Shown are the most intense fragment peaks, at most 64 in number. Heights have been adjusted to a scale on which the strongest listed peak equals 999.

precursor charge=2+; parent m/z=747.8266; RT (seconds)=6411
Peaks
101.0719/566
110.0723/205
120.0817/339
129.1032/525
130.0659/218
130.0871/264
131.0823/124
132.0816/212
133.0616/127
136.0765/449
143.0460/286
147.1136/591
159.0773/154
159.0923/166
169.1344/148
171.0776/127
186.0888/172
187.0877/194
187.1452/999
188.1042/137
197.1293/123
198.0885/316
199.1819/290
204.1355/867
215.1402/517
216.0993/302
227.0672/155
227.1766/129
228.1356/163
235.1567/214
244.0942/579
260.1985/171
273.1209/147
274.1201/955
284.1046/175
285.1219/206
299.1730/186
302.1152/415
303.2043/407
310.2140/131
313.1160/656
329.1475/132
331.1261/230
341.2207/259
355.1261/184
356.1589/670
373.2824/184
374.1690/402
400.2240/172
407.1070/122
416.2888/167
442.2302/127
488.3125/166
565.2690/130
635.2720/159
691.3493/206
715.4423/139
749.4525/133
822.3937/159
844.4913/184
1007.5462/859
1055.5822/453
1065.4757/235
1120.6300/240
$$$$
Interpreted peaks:
147.11	y_1 +K
204.14	y_2 +G
303.20	y_3 +V
416.29	y_4 +I
691.35	y_6 +C[+57.0215]D
822.39	y_7 +M
1065.48	y_9 +DQ
302.12	b_2 +DW
129.10	y_1-H2O
130.09	y_1-NH3
284.10	b_2-H2O
274.12	a_2
407.11	internal MC[+57.0215]D
101.07	Imm-Q
159.09	Imm-W
Best candidate: DWQDQMC[+57.0215]DIVGK, probability 0.99
Modified residues: carbamidomethylation on C7
Formula: C62H95N17O22S2
Calculated monoisotopic mass: 1493.6279 Da
Bond coverage: 8 of 11
Precursor neutral mass: 1493.639 Da
Residues the ladder does not order: D1-W2, D4-Q5, C7-D8
Likely also present: ASNTIYENLDLIK, 2+, precursor 747.40. Ions: b_2 159.08, y_2 260.20, b_3 273.12, y_3 373.28, b_4 374.17, y_4 488.31, y_6 715.44, y_8 1007.55, y_9 1120.63

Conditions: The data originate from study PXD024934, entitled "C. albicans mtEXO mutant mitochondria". Sample source (organism): Candida albicans. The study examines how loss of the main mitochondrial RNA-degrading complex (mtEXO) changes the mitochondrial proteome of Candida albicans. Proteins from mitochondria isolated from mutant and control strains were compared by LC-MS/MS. Recorded for this sample: material: isolated mitochondria; extract: FASP trypsin digest. The digestion used trypsin. MS/MS on LTQ Orbitrap Elite, fragmentation by HCD.